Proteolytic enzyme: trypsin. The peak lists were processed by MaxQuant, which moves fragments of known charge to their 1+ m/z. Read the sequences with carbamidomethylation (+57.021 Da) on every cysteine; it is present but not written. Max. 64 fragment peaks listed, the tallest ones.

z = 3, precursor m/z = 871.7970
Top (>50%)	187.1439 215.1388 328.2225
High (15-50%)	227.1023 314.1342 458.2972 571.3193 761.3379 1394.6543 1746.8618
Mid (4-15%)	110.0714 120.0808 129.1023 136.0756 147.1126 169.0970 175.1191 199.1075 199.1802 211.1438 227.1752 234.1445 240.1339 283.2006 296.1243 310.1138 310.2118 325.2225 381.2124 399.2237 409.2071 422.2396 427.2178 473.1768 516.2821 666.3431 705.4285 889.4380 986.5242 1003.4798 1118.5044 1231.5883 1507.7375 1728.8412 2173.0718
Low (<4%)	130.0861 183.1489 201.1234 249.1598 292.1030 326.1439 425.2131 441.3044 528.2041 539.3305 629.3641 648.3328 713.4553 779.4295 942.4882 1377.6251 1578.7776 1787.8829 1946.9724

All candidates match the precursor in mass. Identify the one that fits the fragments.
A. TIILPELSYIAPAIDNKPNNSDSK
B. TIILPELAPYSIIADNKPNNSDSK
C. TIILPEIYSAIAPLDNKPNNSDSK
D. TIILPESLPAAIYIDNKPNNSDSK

Pick D, TIILPESLPAAIYIDNKPNNSDSK.

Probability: 0.99
Fragment assignments:
  129.1023 y1-H2O
  130.0861 y1-NH3
  136.0756 immonium Y
  147.1126 y1
  169.0970 internal-PA
  183.1489 internal-LP-CO
  187.1439 a2
  199.1075 internal-PE-CO
  199.1802 internal-II-CO
  201.1234 internal-SL
  211.1438 internal-LP
  215.1388 b2
  227.1023 internal-PE
  227.1752 internal-II
  234.1445 y2
  240.1339 internal-PAA
  296.1243 internal-PES-H2O
  310.2118 b3-H2O
  314.1342 internal-PES
  326.1439 internal-PNN
  328.2225 b3
  427.2178 internal-LPES
  441.3044 b4
  516.2821 internal-PAAIY
  528.2041 internal-PNNSD
  629.3641 internal-PAAIYI
  761.3379 y7
  889.4380 y8
  1003.4798 y9
  1118.5044 y10
  1231.5883 y11
  1377.6251 y12-NH3
  1394.6543 y12
  1507.7375 y13
  1578.7776 y14
  1728.8412 y16-H2O
  1746.8618 y16
  1946.9724 y18
  2173.0718 y20